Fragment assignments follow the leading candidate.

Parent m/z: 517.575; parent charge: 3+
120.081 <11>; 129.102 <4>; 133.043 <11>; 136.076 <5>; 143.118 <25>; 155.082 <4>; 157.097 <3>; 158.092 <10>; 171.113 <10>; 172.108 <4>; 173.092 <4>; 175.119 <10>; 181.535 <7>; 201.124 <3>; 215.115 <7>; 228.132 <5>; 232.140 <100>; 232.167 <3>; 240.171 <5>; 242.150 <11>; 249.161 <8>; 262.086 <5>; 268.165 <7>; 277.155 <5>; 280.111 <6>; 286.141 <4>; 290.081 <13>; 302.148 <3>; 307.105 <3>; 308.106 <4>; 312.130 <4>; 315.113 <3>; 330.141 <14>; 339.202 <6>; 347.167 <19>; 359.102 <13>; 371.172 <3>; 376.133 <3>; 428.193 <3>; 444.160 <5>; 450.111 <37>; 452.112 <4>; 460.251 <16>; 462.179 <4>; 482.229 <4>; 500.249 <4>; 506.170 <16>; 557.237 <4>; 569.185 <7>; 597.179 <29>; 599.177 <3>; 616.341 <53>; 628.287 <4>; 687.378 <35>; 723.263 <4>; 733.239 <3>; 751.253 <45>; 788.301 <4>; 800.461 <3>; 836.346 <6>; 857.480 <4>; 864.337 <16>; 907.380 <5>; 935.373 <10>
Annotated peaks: y1 = 175.119, y2 = 232.140, y3 = 347.167, y4 = 460.251, y6 = 616.341, y7 = 687.378, y8 = 800.461, y9 = 857.480, b2 = 290.081, b3 = 450.111, b4 = 597.179, b6 = 751.253, b7 = 864.337, b8 = 935.373, y1-NH3 = 158.092, y2-NH3 = 215.115, y3-NH3 = 330.141, y5-NH3 = 500.249, b6-H2O = 733.239, a1 = 133.043, a2 = 262.086, a4 = 569.185, a6 = 723.263, a7 = 836.346, a8 = 907.380, int. VG-CO = 129.102, int. GL-CO = 143.118, int. PG = 155.082, int. VG = 157.097, int. GL = 171.113, int. AVG = 228.132, int. GLA = 242.150, int. PGL = 268.165, int. C[Carbamidomethyl]F-CO = 280.111, int. GLD = 286.141, int. FPG = 302.148, int. C[Carbamidomethyl]F = 308.106, int. PGLA = 339.202, int. C[Carbamidomethyl]FPG = 462.179, immonium F = 120.081
Best hit: C[Carbamidomethyl]EC[Carbamidomethyl]FPGLAVGLDGR
Est. probability: 0.99
Lower-ranked matches: nothing close
Modified residues: carbamidomethylation on C1 and carbamidomethylation on C3
Theoretical neutral mass: 1549.7017 Da
Intensity explained: 83%
Bond coverage: 11 of 13
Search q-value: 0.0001
Source protein: Fibrillin-1 (Fbn1, Q61554)
Measured neutral mass: 1549.703 Da
Order not shown by the fragments: C1-E2, V9-G10

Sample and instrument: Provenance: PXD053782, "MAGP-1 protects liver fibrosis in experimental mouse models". Species sampled: Mus musculus. Sample conditions: material: liver extracellular matrix scaffold; genotype: wild type (Mfap2+/+ littermate); treatment: carbon tetrachloride (CCl4) injection; time: 8 weeks of CCl4; extract: decellularized insoluble matrix, in-solution digest. Protease for the digest: trypsin. For these measurements the instrument was LTQ Orbitrap Elite and fragmentation was done by HCD.